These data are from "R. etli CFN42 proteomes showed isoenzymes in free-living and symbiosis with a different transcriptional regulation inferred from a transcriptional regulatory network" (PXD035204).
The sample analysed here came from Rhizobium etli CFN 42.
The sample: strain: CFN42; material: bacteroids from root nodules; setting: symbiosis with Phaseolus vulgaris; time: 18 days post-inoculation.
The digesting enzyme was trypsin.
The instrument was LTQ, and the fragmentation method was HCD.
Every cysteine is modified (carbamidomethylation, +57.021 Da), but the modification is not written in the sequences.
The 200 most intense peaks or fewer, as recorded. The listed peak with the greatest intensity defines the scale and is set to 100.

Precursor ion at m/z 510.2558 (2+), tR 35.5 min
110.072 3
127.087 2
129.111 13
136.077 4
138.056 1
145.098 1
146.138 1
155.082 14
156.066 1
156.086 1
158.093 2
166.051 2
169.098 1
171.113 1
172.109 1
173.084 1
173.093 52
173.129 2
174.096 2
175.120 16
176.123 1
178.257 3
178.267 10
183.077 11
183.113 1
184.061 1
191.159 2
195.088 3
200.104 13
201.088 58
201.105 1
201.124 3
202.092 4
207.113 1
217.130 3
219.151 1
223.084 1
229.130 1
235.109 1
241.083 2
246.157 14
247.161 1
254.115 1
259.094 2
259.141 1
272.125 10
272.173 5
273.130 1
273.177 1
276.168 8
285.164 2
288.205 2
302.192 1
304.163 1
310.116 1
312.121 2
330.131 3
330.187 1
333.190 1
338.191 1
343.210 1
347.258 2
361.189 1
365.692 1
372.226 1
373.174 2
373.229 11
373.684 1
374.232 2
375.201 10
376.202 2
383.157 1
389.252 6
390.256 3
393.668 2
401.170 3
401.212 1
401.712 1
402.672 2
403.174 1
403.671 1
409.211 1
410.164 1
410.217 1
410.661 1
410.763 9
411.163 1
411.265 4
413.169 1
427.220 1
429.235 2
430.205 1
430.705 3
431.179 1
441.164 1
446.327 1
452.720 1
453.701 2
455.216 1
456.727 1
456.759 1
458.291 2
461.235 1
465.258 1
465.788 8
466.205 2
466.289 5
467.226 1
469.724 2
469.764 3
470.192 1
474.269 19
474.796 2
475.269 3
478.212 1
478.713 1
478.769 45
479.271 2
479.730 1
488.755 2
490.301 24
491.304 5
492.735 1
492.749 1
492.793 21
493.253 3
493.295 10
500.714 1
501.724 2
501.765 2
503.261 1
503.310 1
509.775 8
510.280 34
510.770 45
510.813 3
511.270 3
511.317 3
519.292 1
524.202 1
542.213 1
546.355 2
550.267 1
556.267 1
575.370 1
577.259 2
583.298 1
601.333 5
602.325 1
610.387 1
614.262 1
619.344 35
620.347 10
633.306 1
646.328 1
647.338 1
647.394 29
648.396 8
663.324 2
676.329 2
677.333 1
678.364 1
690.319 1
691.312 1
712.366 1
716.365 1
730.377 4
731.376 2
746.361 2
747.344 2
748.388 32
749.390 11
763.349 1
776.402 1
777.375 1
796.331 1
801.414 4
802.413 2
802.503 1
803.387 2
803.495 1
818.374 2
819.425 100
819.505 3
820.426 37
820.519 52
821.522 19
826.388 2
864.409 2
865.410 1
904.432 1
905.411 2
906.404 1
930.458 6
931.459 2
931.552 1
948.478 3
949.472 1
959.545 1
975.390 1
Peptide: AEAEETITR 0.99
Mods: none
Chemical formula: C41H70N12O18
Calculated monoisotopic mass: 1018.4931 Da
Intensity explained: 45%
Protein match: Regulator protein (RHE_CH01221, Q2KAW0)
Protein positions: 621-629
Species: Rhizobium etli
Neutral mass: 1018.497 Da
Residues the ladder does not order: A1-E2
Peaks accounted for: 175.120 = y1, 276.168 = y2, 389.252 = y3, 490.301 = y4, 619.344 = y5, 748.388 = y6, 819.425 = y7, 201.088 = b2, 272.125 = b3, 401.170 = b4, 158.093 = y1-NH3, 259.141 = y2-NH3, 372.226 = y3-NH3, 601.333 = y5-H2O, 730.377 = y6-H2O, 365.692 = y6-H2O^2, 801.414 = y7-H2O, 401.212 = y7-H2O^2, 930.458 = y8-H2O, 183.077 = b2-H2O, 254.115 = b3-H2O, 383.157 = b4-H2O, 173.093 = a2, 373.174 = a4, 241.083 = int EE-H2O, 259.094 = int EE, 312.121 = int EAE-H2O, 330.131 = int EAE, 431.179 = int AEET, 174.096 = a2 isotope, 176.123 = y1 isotope, 202.092 = b2 isotope, 273.130 = b3 isotope, 390.256 = y3 isotope, 401.712 = y7-H2O^2 isotope, 491.304 = y4 isotope, 620.347 = y5 isotope, 731.376 = y6-H2O isotope, 749.390 = y6 isotope, 802.413 = y7-H2O isotope, 820.426 = y7 isotope, 931.459 = y8-H2O isotope